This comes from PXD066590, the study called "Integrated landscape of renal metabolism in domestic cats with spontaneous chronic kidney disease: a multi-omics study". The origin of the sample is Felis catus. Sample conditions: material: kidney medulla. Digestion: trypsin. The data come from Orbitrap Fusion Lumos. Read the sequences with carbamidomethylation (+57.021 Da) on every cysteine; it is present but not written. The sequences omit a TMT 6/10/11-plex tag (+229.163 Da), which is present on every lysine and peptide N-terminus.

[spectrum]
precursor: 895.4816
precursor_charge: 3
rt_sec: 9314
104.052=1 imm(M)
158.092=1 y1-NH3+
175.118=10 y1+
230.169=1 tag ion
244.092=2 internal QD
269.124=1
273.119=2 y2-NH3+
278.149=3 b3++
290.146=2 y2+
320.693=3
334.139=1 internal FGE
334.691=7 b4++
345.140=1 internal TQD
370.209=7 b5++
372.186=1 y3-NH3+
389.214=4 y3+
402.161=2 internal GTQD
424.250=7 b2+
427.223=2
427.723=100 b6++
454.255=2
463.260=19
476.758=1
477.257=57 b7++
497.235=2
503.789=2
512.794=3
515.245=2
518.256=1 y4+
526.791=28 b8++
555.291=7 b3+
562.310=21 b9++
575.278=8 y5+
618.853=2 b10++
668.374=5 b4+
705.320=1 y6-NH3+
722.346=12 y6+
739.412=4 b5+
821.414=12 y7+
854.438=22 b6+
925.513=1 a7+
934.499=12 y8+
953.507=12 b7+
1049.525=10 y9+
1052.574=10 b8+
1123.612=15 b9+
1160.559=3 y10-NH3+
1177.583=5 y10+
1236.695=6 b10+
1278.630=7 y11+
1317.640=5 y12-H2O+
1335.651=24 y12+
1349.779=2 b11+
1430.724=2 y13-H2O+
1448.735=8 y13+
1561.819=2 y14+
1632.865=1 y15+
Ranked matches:
- GHMLADVVAIIGTQDIVFGEVDR (high, 99%)
Calculated mass: 2683.4206 Da; Error: +0.9 ppm; Bonds covered: 21 of 22; From protein: NADH dehydrogenase [ubiquinone] iron-sulfur protein 2, mitochondrial (NDUFS2, A0ABI7XYQ6); Position in protein: 508-530; Species: Felis catus; Precursor neutral mass: 2683.423 Da; Stretches of unproven order: G1-H2